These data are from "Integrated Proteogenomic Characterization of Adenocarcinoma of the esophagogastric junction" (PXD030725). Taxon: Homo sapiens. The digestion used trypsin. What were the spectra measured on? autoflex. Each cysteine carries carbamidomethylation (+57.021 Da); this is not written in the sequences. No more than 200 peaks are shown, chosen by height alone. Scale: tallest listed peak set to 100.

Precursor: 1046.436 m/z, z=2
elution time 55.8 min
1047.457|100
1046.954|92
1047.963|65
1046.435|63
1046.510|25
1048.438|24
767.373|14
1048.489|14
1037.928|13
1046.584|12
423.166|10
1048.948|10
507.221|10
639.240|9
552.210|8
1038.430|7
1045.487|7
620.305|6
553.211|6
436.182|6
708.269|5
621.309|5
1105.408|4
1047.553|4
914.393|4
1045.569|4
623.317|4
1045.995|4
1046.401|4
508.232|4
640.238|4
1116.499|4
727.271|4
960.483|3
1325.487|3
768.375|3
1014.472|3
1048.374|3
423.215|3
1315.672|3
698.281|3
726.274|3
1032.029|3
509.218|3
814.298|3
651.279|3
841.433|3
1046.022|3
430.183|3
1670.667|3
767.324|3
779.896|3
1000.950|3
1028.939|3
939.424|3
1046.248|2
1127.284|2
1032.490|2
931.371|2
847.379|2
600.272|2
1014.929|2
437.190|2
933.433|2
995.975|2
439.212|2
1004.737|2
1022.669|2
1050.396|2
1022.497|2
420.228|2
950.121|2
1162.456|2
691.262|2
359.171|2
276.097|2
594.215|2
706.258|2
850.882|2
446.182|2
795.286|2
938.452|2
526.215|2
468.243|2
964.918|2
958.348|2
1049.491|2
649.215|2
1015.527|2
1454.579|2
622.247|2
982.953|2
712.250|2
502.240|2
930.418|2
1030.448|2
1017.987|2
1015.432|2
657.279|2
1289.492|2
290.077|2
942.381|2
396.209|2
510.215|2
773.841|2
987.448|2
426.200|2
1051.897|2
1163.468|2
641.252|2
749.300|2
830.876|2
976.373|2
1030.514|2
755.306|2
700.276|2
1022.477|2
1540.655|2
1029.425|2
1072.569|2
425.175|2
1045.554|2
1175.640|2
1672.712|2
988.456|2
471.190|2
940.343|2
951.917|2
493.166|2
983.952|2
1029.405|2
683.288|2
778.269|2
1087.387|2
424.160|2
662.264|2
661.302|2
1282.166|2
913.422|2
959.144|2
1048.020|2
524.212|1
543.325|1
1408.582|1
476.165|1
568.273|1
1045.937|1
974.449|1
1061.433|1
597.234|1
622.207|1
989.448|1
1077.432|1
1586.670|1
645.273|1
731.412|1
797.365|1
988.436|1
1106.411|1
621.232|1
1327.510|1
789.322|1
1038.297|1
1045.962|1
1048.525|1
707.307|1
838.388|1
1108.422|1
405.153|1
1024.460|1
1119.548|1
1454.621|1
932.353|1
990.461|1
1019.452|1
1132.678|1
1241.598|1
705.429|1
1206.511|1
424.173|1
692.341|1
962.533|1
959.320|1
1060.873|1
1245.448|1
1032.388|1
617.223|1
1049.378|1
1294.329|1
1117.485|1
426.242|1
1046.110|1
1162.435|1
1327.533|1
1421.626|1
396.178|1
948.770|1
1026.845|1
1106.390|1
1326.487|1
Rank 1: M(ox)QFESSSYEGYFLACEK 99%
Monoisotopic mass: 2090.8601 Da
Protein's organism: Homo sapiens
Order taken from the database: M1-Q2, S7-Y8, C15-K17
Peak assignments: b2 at 276.097, b3-64 at 359.171, b3-18 at 405.153, b3 at 423.166, b3 isotope at 424.173, y3 at 436.182, y4 at 507.221, a4 at 524.212, b4 at 552.210, b4 isotope at 553.211, y5 at 620.305, b5-18 at 621.232, y5 isotope at 621.309, b5-17 at 622.207, b5 at 639.240, b5 isotope at 640.238, a6 at 698.281, b6-18 at 708.269, b6 at 726.274, y6 at 767.373, y6 isotope at 768.375, b7-18 at 795.286, b8-18 at 958.348, b8 at 976.373, y8 at 987.448, y8 isotope at 988.456, p-17^2+ at 1037.928, p-17^2+ isotope at 1038.430, p^2+ at 1046.435, b9-18 at 1087.387, b9 at 1105.408, b9 isotope at 1106.411, y9 at 1116.499, b10 at 1162.435, b11 at 1325.487, b11 isotope at 1326.487, y13 at 1540.655